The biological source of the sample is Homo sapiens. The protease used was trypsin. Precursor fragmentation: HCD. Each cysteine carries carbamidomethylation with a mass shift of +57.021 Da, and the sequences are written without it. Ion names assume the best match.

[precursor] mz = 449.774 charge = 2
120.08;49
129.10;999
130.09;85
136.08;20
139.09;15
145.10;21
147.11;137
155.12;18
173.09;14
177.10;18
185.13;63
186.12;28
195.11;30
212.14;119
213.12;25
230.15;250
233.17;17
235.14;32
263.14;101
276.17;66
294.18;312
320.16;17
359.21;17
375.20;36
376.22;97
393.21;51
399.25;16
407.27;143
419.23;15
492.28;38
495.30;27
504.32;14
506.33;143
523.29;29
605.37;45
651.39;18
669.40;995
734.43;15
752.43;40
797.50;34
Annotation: 120.08 -> imm F, 129.10 -> y1-H2O+, 130.09 -> y1-NH3+, 136.08 -> imm Y, 147.11 -> y1+, 212.14 -> b2-H2O+, 213.12 -> b2-NH3+, 230.15 -> b2+, 235.14 -> int. YV-CO, 263.14 -> int. YV, 276.17 -> y2-H2O+, 294.18 -> y2+, 375.20 -> b3-H2O+, 376.22 -> int. YVI, 393.21 -> b3+, 399.25 -> y6++, 407.27 -> y3+, 492.28 -> b4+, 504.32 -> int. KYVI, 506.33 -> y4+, 523.29 -> int. YVIF, 605.37 -> b5+, 669.40 -> y5+, 734.43 -> b6-H2O+, 752.43 -> b6+, 797.50 -> y6+
Top candidate: TKYVIFK (confidence 99%)
Modifications: none
Elemental formula: C45H71N9O10
Share of listed intensity explained: 92%
Protein: Beta,beta-carotene 15,15'-dioxygenase (BCO1, Q9HAY6)
Location: 194-200
Neutral mass: 897.533 Da
Residues whose order the peaks leave open: none